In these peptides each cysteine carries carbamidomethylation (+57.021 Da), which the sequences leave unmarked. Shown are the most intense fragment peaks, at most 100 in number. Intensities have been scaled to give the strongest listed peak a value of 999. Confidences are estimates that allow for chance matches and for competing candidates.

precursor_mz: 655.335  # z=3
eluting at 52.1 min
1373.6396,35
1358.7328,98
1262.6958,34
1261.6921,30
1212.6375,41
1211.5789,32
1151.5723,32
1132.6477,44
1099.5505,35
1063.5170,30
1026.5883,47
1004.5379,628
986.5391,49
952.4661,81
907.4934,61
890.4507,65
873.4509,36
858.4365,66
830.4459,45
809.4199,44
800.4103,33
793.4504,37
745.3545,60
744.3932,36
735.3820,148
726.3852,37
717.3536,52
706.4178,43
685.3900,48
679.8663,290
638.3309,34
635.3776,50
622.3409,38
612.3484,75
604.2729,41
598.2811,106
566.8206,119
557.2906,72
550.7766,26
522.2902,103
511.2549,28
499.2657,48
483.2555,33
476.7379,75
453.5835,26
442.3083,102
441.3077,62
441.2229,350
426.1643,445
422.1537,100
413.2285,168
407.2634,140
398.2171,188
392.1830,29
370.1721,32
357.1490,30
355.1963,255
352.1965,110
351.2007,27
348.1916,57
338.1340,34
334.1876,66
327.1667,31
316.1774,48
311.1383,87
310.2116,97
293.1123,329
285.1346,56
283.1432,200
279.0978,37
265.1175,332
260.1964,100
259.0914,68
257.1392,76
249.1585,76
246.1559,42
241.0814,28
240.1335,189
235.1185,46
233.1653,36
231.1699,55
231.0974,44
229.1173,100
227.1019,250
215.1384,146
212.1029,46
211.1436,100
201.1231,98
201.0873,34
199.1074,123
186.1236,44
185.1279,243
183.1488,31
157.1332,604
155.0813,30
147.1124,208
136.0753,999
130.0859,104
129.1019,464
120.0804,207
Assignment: ALYEEPEKPNSALDFLK
How sure: 90%
Share of listed intensity explained: 62%; Bonds covered: 15 of 16; Protein match: c-Myc-binding protein (MYCBP, Q99417); Taxon: Homo sapiens; Residues the ladder does not order: A1-L2
Peak annotations: y1 (147.1124); y2 (260.1964); y3 (407.2634); y4 (522.2902); y5 (635.3776); y6 (706.4178); y7 (793.4504); y8 (907.4934); y9 (1004.5379); y10 (1132.6477); y10++ (566.8206); y11 (1261.6921); y12 (1358.7328); y12++ (679.8663); y13++ (744.3932); y15++ (890.4507); b2 (185.1279); b3 (348.1916); y1-H2O (129.1019); y1-NH3 (130.0859); y9-H2O (986.5391); y11-H2O++ (622.3409); y13-H2O++ (735.3820); y14-NH3++ (800.4103); a2 (157.1332); internal EP-CO (199.1074); internal LD-CO (201.1231); internal PN (212.1029); internal EP (227.1019); internal LD (229.1173); internal EE-CO (231.0974); internal EE-H2O (241.0814); internal EE (259.0914); internal YE-CO (265.1175); internal YE (293.1123); internal PEK (355.1963); internal PNSA (370.1721); internal YEE (422.1537); internal PNSAL (483.2555); internal PNSALD (598.2811); imm(F) (120.0804); imm(Y) (136.0753); y11 isotope (1262.6958)

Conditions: Taxon: Homo sapiens. Recorded for this sample: clinical group: histologically normal; time: adult; material: monocytes; extract: basic reversed-phase peptide fractionation; method: basic reversed-phase fractionation, LTQ Orbitrap Elite; fraction: 13. Peptide fragmentation: HCD.